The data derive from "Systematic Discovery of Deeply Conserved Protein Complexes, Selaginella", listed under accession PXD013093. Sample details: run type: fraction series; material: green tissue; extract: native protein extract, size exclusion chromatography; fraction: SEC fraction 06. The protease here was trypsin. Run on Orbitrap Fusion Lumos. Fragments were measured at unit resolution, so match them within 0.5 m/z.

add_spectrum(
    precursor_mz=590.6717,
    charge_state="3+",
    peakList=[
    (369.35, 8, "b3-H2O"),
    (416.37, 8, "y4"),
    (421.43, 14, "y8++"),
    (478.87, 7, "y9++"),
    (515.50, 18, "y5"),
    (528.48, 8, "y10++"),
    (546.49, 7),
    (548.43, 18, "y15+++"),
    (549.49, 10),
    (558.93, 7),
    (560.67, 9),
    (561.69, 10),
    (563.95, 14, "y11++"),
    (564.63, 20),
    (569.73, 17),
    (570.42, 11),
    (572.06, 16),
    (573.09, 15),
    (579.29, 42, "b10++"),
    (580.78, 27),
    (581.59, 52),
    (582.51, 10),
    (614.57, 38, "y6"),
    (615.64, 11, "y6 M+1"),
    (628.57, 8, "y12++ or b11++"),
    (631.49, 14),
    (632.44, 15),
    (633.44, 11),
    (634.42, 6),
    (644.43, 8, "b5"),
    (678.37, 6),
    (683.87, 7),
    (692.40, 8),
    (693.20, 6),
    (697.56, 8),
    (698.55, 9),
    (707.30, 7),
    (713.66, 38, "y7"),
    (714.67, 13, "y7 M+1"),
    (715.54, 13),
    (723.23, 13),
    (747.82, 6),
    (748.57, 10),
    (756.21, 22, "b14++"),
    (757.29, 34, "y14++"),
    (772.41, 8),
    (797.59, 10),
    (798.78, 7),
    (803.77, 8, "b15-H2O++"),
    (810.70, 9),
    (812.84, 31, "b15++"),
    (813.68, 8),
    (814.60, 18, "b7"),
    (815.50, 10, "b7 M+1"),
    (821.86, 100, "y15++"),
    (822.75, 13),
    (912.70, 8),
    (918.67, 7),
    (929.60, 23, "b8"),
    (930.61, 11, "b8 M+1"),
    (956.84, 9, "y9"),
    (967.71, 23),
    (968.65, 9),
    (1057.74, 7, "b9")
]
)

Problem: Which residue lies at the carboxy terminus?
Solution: Residue: lysine (K).

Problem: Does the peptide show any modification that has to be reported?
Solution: Modifications to report: none.

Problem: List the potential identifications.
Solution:
1. KEEQEAVDKVVVGVIK (prob. 0.99)

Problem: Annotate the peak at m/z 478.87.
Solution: mz=478.87; ion=y9++; description=the last 9 residues (DKVVVGVIK), charge 2+

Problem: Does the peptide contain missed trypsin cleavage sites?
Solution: The peptide has 2, after K1 and K9.